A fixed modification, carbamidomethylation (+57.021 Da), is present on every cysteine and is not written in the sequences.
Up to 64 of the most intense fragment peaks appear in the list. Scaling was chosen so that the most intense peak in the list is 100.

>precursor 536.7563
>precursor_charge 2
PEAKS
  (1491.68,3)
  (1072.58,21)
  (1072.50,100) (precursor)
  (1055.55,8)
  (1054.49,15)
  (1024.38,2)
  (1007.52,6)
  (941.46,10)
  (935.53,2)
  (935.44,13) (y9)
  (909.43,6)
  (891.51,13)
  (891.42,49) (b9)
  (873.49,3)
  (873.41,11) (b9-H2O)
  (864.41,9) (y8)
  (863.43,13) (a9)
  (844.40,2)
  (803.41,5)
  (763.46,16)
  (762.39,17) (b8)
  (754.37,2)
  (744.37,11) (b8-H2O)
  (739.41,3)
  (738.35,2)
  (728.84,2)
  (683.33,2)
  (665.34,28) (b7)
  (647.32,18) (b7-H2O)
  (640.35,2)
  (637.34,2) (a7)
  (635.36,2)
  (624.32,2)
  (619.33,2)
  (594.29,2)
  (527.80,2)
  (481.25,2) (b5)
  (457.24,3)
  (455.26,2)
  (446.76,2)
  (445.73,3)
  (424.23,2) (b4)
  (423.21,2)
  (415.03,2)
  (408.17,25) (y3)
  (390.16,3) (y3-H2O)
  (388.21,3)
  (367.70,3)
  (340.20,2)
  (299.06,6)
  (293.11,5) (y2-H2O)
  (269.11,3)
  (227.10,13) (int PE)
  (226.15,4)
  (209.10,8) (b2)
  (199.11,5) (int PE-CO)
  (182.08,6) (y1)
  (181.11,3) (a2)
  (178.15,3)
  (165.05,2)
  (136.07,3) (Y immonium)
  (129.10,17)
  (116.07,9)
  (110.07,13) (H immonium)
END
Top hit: HAKSGPSPEY
Reliability: firm
PTMs: none
Formula: C47H69N13O16
Theoretical neutral mass: 1071.4985 Da
Share of listed intensity explained: 64%
Bonds covered: 7 of 9
From protein: Atos homolog protein A (ATOSA, Q32MH5)
Protein positions: 282-291
Observed mass: 1071.498 Da
Stretches of unproven order: K3-S4, P6-S7

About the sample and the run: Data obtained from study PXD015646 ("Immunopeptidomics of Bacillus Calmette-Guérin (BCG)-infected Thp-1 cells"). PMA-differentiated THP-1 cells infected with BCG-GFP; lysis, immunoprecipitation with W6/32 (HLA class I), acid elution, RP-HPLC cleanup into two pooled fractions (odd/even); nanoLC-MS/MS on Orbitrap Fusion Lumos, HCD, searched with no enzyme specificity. No protease was added before measurement. Acquisition instrument: Orbitrap Fusion Lumos.